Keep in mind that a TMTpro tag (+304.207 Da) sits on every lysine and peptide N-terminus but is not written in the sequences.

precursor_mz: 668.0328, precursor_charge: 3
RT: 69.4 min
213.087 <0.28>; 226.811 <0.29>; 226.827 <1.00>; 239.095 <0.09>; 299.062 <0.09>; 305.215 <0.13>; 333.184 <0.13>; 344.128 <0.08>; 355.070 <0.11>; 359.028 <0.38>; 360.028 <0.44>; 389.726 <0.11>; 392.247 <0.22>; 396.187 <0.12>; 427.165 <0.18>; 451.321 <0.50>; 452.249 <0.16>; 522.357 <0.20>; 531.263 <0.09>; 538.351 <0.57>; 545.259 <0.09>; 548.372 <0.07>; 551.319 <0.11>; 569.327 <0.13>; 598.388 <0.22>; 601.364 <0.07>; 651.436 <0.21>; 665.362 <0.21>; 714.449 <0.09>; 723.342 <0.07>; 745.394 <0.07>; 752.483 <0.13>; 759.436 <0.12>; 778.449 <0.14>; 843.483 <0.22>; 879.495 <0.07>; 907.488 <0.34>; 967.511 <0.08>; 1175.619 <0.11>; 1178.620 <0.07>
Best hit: M(+15.99)VNLEPDMTISK
Est. probability: 0.99
Modifications: oxidation on M1
Molecular formula: C74[13C]14H150N16[15N]4O27S2
Monoisotopic mass: 2001.0772 Da
Precursor mass error: -0.3 ppm
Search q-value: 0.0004
Neutral mass: 2001.077 Da
Labelled peaks: {"451.321": "y1 +K", "538.351": "y2 +S", "651.436": "y3 +I", "752.483": "y4 +T", "452.249": "b1 +M(+15.99)", "551.319": "b2 +V", "665.362": "b3 +N", "778.449": "b4 +L", "907.488": "b5 +E", "601.364": "b3-CH4SO", "714.449": "b4-CH4SO", "879.495": "a5", "344.128": "internal-PDM", "305.215": "tag ion"}

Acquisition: Digestion: trypsin. Mass spectrometer used: Orbitrap Fusion Lumos.